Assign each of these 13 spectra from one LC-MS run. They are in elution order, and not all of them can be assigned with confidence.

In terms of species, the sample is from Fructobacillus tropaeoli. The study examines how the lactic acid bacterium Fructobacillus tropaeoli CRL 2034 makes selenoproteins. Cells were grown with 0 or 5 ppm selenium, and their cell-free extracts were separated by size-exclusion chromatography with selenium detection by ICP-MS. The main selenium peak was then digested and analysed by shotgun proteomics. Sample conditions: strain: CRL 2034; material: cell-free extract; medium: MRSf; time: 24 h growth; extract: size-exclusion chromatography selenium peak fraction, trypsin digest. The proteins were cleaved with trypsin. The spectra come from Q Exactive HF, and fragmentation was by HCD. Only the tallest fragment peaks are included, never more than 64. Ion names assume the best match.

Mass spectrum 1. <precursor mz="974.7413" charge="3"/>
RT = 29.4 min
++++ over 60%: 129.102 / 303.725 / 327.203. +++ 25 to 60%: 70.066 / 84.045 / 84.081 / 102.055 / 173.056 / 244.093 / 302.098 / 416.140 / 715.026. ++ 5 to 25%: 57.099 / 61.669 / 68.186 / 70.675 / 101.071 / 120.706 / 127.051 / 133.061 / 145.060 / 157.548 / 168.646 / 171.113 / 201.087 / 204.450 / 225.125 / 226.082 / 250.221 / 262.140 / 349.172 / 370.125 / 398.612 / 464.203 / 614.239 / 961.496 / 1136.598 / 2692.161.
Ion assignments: immonium P (70.066), immonium E-H2O (84.045), immonium K-NH3 (84.081), immonium Q (101.071), immonium E (102.055), y1-H2O+ (129.102), a2+ (145.060), b2+ (173.056), y2+ (262.140), b3+ (302.098), PTK internal (327.203), y3+ (349.172), b4+ (416.140), y4+ (464.203), b6+ (614.239)
Assignment: GDENPTKPLDQNDDQAESADDTTDSDK as its M+1 isotope (strong)
Modified residues: none
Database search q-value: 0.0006

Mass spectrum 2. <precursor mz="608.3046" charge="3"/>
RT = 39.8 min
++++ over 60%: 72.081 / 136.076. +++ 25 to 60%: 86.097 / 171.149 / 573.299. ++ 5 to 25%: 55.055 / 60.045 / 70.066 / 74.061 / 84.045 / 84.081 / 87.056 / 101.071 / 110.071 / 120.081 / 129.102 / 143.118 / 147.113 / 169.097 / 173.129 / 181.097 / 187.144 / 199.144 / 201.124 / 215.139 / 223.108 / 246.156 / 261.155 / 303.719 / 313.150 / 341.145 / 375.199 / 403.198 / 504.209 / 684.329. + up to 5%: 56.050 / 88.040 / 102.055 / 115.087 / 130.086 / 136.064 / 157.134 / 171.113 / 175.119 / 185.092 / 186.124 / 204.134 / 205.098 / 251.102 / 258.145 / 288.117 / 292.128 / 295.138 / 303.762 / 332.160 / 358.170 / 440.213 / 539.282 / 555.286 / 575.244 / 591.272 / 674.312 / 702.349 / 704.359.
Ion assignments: immonium S (60.045), immonium P (70.066), immonium V (72.081), y1++ (74.061), immonium Q-NH3 (84.045), immonium K-NH3 (84.081), immonium N (87.056), immonium Q (101.071), y1-H2O+ (129.102), y1-NH3+ (130.086), immonium Y (136.076), AV-CO internal (143.118), y1+ (147.113), PA internal (169.097), AV internal (171.113), a2+ (171.149), y2-H2O+ (186.124), b2+ (199.144), y2+ (204.134), SY-CO internal (223.108), SY internal (251.102), AVS internal (258.145), y3+ (261.155), YQ internal (292.128), PTN-H2O internal (295.138), PTN internal (313.150), PAY internal (332.160), N(+0.98)GPA internal (341.145), y4-NH3+ (358.170), y4+ (375.199), PAYA internal (403.198), b6+ (539.282), y6-H2O+ (555.286), y6+ (573.299), b7-H2O+ (684.329), b7+ (702.349)
Assignment: VVN(+0.98)GPAYAVSYQPTNGGK (strong)
Modified residues: deamidation on N3
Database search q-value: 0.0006

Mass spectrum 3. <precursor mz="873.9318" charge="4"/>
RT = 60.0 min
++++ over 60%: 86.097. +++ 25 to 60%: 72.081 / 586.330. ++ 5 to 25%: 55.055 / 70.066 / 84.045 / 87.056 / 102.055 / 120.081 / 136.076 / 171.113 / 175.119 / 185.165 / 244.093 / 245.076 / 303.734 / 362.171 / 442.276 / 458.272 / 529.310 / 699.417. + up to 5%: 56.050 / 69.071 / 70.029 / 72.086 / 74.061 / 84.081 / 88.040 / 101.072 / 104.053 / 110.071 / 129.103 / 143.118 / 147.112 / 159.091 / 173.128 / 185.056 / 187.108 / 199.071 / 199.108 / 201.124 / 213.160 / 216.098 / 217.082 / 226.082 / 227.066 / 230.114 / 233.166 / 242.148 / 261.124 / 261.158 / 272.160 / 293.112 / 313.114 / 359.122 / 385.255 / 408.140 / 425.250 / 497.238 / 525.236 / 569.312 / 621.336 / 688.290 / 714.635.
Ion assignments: immonium P (70.066), immonium V (72.081), a1+ (74.061), immonium E-H2O (84.045), immonium L/I (86.097), immonium N (87.056), immonium D (88.040), immonium E (102.055), immonium Y (136.076), a2+ (171.113), SI-CO internal (173.128), y1+ (175.119), IV-CO internal (185.165), SV internal (187.108), ES-H2O internal (199.071), b2+ (199.108), SI internal (201.124), IV internal (213.160), EN-CO internal (216.098), ES internal (217.082), EN-H2O internal (226.082), ED-H2O internal (227.066), EN internal (244.093), ED internal (245.076), PY internal (261.124), YE internal (293.112), DEN internal (359.122), b3+ (362.171), y3+ (385.255), YED internal (408.140), y4-NH3+ (425.250), y4+ (442.276), a4+ (497.238), b4+ (525.236), y5+ (529.310), y6+ (586.330), b5+ (688.290), y7+ (699.417)
Assignment: TPYYYGTYEDENESIVTDRPSVLVLGSGPIR as its M+2 isotope (strong)
Modified residues: none
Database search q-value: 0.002

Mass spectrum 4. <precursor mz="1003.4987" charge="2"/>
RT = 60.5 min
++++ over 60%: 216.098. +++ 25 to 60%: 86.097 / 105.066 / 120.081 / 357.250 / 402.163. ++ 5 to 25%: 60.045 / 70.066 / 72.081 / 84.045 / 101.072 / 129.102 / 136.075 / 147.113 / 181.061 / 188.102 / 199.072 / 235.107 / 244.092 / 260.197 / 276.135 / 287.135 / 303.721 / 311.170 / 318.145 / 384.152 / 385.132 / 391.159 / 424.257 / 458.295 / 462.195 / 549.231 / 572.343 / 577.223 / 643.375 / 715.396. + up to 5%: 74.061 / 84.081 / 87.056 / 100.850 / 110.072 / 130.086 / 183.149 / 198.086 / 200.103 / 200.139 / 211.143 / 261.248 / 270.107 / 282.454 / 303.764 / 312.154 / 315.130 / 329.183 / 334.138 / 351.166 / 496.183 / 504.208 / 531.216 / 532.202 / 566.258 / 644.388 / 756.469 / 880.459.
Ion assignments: a1+ (60.045), immonium P (70.066), immonium T (74.061), immonium E-H2O (84.045), immonium K-NH3 (84.081), immonium L/I (86.097), immonium N (87.056), immonium Q (101.072), immonium F (120.081), y1-H2O+ (129.102), y1-NH3+ (130.086), y1+ (147.113), PL-CO internal (183.149), a2+ (188.102), b2-H2O+ (198.086), b2-NH3+ (199.072), QA internal (200.103), PL internal (211.143), b2+ (216.098), QD internal (244.092), y2+ (260.197), b3-NH3+ (270.107), FQ internal (276.135), b3+ (287.135), ITN-H2O internal (311.170), QAD internal (315.130), ITN internal (329.183), ADF internal (334.138), y3+ (357.250), b4-H2O+ (384.152), b4-NH3+ (385.132), DFQ internal (391.159), b4+ (402.163), y4+ (458.295), QADF internal (462.195), b5-H2O+ (531.216), b5-NH3+ (532.202), b5+ (549.231), y5+ (572.343), y6+ (643.375), y7+ (756.469)
Assignment: SQADFQDITNELANTPLK as its M+1 isotope (very strong)
Modified residues: none
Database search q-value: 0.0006

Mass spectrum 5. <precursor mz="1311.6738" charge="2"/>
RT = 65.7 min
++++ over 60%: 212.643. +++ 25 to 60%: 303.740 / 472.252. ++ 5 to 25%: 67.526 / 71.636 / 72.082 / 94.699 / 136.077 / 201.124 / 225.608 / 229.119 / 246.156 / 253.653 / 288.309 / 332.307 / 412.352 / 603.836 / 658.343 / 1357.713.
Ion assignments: immonium V (72.082), immonium Y (136.077), a2+ (201.124), b2+ (229.119), y2+ (246.156), y4+ (472.252), y6+ (658.343)
Assignment: VEVEYYGAMVPLNQVASISVPEAR as its M+1 isotope (weak)

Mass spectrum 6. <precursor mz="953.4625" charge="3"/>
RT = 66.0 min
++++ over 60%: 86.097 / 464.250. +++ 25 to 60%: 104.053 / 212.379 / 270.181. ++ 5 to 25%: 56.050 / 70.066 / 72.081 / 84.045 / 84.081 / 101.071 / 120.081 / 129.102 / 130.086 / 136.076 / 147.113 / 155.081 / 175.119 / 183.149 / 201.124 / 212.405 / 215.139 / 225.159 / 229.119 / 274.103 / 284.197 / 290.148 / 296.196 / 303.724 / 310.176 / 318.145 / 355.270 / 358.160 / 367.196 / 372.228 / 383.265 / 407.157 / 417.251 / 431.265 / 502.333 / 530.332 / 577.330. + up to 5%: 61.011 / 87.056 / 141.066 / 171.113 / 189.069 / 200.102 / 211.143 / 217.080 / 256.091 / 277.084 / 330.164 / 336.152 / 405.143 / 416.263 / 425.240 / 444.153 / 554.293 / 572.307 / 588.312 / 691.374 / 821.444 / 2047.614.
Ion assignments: immonium P (70.066), immonium V (72.081), immonium E-H2O (84.045), immonium K-NH3 (84.081), immonium L/I (86.097), immonium N (87.056), immonium Q (101.071), immonium M (104.053), immonium F (120.081), a2+ (129.102), y1-NH3+ (130.086), immonium Y (136.076), y1+ (147.113), PG internal (155.081), GL internal (171.113), LP-CO internal (183.149), GM internal (189.069), QA internal (200.102), DL-CO internal (201.124), LP internal (211.143), TD internal (217.080), DL internal (229.119), GTD-H2O internal (256.091), b3+ (270.181), GTD internal (274.103), GLL internal (284.197), y2+ (310.176), PGY internal (318.145), TDL internal (330.164), a4+ (355.270), y3+ (367.196), b4+ (383.265), MGTD internal (405.143), YEN internal (407.157), GLLF internal (431.265), y4+ (464.250), b5+ (530.332), y5+ (577.330), y6+ (691.374)
Assignment: VGLLFN(+0.98)GQGSQQAGMGTDLYENLPGYK (moderate); else VGLLFNGQGSQQ(+0.98)AGMGTDLYENLPGYK (very weak)

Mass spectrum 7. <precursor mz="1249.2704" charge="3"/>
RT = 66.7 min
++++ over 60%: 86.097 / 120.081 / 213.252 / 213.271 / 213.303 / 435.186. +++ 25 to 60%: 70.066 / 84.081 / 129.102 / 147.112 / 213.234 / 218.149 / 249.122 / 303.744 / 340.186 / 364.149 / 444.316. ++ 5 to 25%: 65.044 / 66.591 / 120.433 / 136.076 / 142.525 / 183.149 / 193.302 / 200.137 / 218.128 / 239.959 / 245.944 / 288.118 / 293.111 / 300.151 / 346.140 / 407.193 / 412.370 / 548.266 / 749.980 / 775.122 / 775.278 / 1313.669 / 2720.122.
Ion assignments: immonium P (70.066), immonium K-NH3 (84.081), immonium L/I (86.097), immonium F (120.081), y1-H2O+ (129.102), immonium Y (136.076), y1+ (147.112), y2-H2O+ (200.137), y2+ (218.149), b2+ (249.122), TDA internal (288.118), YE internal (293.111), PLE internal (340.186), b3-H2O+ (346.140), b3+ (364.149), a4+ (407.193), b4+ (435.186), y4+ (444.316), b5+ (548.266)
Assignment: FTDAISDVYAADKAPLEIYESDTMGPQAADDLLAK as its M+1 isotope (weak)

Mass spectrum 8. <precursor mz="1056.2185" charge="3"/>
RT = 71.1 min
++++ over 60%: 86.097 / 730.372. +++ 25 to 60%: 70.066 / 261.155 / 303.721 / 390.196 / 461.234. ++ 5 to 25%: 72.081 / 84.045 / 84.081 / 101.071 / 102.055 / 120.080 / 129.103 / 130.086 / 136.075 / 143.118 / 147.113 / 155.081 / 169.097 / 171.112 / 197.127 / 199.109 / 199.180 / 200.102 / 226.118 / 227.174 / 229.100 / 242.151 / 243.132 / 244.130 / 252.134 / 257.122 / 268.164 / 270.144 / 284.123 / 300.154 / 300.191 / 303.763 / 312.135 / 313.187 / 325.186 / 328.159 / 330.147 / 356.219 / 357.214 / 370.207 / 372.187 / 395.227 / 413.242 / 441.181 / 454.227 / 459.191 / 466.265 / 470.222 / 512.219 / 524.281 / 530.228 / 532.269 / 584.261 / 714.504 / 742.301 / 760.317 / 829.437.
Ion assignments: immonium P (70.066), immonium V (72.081), immonium E-H2O (84.045), immonium K-NH3 (84.081), immonium L/I (86.097), immonium Q (101.071), immonium E (102.055), y1-H2O+ (129.103), y1-NH3+ (130.086), y1+ (147.113), b2-H2O+ (155.081), AGA internal (200.102), y2-NH3+ (244.130), APT-H2O internal (252.134), GAQ internal (257.122), y2+ (261.155), PVA internal (268.164), APT internal (270.144), b3-H2O+ (284.123), ELG internal (300.154), PMT-H2O internal (312.135), AQL internal (313.187), PVAG internal (325.186), AGAQ internal (328.159), PMT internal (330.147), LLE internal (356.219), GAQL internal (370.207), y3-H2O+ (372.187), y3+ (390.196), PTPV internal (395.227), TEPM internal (459.191), y4+ (461.234), PTPVA internal (466.265), b5-H2O+ (512.219), PVAGAQ internal (524.281), b5+ (530.228), b7-H2O+ (742.301), b7+ (760.317)
Assignment: ATEPMTEAPTPVAGAQLLELGLEVPTSAENK as its M+2 isotope (weak)

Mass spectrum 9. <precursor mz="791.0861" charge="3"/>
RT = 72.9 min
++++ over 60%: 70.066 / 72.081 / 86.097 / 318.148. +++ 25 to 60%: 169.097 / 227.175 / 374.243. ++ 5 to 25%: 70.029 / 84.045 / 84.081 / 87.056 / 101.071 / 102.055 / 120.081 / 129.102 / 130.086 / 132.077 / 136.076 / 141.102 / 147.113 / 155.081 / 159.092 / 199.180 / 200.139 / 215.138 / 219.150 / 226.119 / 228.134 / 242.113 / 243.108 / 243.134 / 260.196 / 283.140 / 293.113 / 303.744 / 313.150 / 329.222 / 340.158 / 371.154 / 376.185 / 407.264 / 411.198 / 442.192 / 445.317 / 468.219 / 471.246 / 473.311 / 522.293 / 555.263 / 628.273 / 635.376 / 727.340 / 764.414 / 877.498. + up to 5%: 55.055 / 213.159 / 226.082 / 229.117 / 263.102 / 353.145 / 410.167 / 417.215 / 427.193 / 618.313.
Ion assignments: immonium P (70.066), immonium V (72.081), immonium E-H2O (84.045), immonium K-NH3 (84.081), immonium L/I (86.097), immonium N (87.056), immonium Q (101.071), immonium E (102.055), immonium F (120.081), y1-H2O+ (129.102), y1-NH3+ (130.086), PA-CO internal (141.102), y1+ (147.113), PG internal (155.081), immonium W (159.092), PA internal (169.097), QV-CO internal (200.139), VL internal (213.159), LE-CO internal (215.138), GPA internal (226.119), QV internal (228.134), LD internal (229.117), PGS internal (242.113), NQ internal (243.108), LE internal (243.134), y2+ (260.196), DF internal (263.102), PAN internal (283.140), SGPA internal (313.150), GPAN internal (340.158), PGSE internal (371.154), LDF internal (376.185), y3+ (407.264), PANQ internal (411.198), PGSEA internal (442.192), LELD internal (471.246), y4+ (522.293), PGSEAW internal (628.273), y5+ (635.376), y6+ (764.414), y7+ (877.498)
Assignment: IPGSEAWVSGPANQVLELDFLK as its M+1 isotope (strong)
Modified residues: none
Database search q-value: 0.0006

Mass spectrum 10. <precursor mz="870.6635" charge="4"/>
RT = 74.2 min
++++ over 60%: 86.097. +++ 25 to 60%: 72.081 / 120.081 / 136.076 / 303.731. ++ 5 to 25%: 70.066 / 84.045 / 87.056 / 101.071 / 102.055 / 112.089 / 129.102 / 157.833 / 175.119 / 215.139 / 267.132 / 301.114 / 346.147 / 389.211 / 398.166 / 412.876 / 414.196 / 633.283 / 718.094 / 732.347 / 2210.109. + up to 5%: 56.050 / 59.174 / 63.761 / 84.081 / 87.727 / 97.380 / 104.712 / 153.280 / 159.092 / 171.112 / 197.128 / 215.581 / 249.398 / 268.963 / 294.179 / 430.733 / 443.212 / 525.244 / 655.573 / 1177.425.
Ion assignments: immonium P (70.066), immonium V (72.081), immonium E-H2O (84.045), immonium L/I (86.097), immonium N (87.056), immonium Q (101.071), immonium E (102.055), immonium F (120.081), immonium Y (136.076), IG internal (171.112), y1+ (175.119), LT-H2O internal (197.128), LT internal (215.139), b3+ (301.114), y3+ (389.211), PAND internal (398.166), b4+ (414.196), VEDV internal (443.212), y5+ (633.283), y6+ (732.347)
Assignment: DGQLQQIGTGEEILTNPANDYVENFVEDVDR as its M+1 isotope (weak)

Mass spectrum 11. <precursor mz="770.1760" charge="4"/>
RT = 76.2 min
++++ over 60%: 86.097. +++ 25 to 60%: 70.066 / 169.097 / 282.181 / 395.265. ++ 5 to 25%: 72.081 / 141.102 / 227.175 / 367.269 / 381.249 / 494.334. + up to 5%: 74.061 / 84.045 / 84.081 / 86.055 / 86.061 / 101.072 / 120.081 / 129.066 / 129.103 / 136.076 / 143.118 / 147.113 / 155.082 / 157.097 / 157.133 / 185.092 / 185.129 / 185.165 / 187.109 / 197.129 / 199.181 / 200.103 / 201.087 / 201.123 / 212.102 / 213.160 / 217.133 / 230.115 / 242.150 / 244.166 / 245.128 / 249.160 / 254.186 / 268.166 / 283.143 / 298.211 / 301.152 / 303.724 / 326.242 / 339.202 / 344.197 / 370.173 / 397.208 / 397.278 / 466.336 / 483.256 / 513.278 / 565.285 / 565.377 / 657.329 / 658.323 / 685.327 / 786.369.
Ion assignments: immonium P (70.066), immonium V (72.081), y1++ (74.061), immonium E-H2O (84.045), immonium K-NH3 (84.081), immonium L/I (86.097), a2+ (101.072), immonium F (120.081), b2+ (129.066), y1-H2O+ (129.103), PA-CO internal (141.102), y1+ (147.113), PS-CO internal (157.097), IA-CO internal (157.133), PA internal (169.097), PS internal (185.092), IA internal (185.129), LV-CO internal (185.165), VP internal (197.129), IL-CO internal (199.181), b3+ (200.103), AE internal (201.087), SI internal (201.123), QT-H2O internal (212.102), LV internal (213.160), PF-CO internal (217.133), IL internal (227.175), QT internal (230.115), ALG internal (242.150), PF internal (245.128), GLP internal (268.166), LPA internal (282.181), b4-H2O+ (283.143), AIL internal (298.211), b4+ (301.152), ILV internal (326.242), GLPA internal (339.202), PFV internal (344.197), b5-H2O+ (370.173), LGLP internal (381.249), LPAI internal (395.265), AILV internal (397.278), b6-H2O+ (483.256), PAILV internal (494.334), y4+ (513.278), y10++ (565.285), y12++ (657.329), y6+ (685.327), y7+ (786.369)
Assignment: AGATSIAELTALGLPAILVPSPFVTGDHQTK as its M+2 isotope (strong)
Modified residues: none
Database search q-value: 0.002

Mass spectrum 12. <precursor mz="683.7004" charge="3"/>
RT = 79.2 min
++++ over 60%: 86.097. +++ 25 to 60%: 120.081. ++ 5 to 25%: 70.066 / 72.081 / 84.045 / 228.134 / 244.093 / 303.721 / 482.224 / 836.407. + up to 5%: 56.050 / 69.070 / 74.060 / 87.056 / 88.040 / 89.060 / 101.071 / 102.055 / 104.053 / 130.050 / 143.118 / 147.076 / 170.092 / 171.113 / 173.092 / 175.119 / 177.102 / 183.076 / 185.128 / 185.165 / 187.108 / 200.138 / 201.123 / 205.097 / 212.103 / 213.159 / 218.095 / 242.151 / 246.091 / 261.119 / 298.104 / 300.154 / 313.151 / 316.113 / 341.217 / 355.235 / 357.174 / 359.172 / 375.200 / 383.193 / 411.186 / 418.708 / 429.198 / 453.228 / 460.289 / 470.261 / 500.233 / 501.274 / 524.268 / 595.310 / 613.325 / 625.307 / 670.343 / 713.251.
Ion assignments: immonium P (70.066), immonium T (74.060), immonium E-H2O (84.045), immonium L/I (86.097), immonium N (87.056), immonium D (88.040), a1+ (102.055), immonium M (104.053), immonium F (120.081), LG-CO internal (143.118), LG internal (171.113), a2+ (173.092), y1+ (175.119), GF-CO internal (177.102), b2-H2O+ (183.076), IA internal (185.128), GF internal (205.097), PN internal (212.103), GIG internal (228.134), b3-H2O+ (298.104), ADI internal (300.154), PNT internal (313.151), b3+ (316.113), LGIG internal (341.217), AILG internal (355.235), GIGF internal (375.200), b4-H2O+ (411.186), y7++ (418.708), b4+ (429.198), y3+ (453.228), b5-H2O+ (482.224), b5+ (500.233), y4+ (524.268), b6-H2O+ (595.310), b6+ (613.325), y5+ (625.307), y7+ (836.407)
Assignment: EADIAILGIGFLPNTAMFR (very strong)
Modified residues: none
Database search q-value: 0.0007
Cleavage: one end was not made by the enzyme

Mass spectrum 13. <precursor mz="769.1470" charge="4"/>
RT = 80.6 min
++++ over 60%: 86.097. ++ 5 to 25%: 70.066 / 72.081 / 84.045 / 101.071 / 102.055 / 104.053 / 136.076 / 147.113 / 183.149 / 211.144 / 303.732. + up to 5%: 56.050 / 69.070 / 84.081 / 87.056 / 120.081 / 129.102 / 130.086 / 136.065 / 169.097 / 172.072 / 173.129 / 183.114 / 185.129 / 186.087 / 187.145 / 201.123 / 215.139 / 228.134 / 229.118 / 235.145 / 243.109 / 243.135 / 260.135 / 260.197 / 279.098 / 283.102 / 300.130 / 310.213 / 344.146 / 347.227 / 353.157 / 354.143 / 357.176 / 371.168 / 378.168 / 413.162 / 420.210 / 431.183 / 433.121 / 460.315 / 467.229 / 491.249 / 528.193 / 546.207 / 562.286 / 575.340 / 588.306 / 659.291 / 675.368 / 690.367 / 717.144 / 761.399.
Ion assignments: immonium P (70.066), immonium V (72.081), immonium E-H2O (84.045), immonium K-NH3 (84.081), immonium L/I (86.097), immonium N (87.056), immonium Q (101.071), immonium E (102.055), y1-H2O+ (129.102), y1-NH3+ (130.086), immonium Y (136.076), y1+ (147.113), NG internal (172.072), a2+ (173.129), b2-H2O+ (183.114), PI-CO internal (183.149), IA internal (185.129), AN internal (186.087), b2+ (201.123), PI internal (211.144), LE-CO internal (215.139), LN internal (228.134), DI internal (229.118), ANG internal (243.109), LE internal (243.135), y2+ (260.197), YD internal (279.098), NGQ internal (300.130), PIV internal (310.213), DDI internal (344.146), y3+ (347.227), NLE internal (357.176), ANGQ internal (371.168), VYD internal (378.168), b4-H2O+ (413.162), b4+ (431.183), SDDD internal (433.121), y4+ (460.315), IVYD internal (491.249), b5-H2O+ (528.193), b5+ (546.207), y5+ (575.340), PIVYD internal (588.306), b6+ (659.291), y6+ (690.367), y7+ (761.399)
Assignment: ISDDDILNLEIANGQPIVYDLADDLSIK as its M+1 isotope (strong)
Modified residues: none
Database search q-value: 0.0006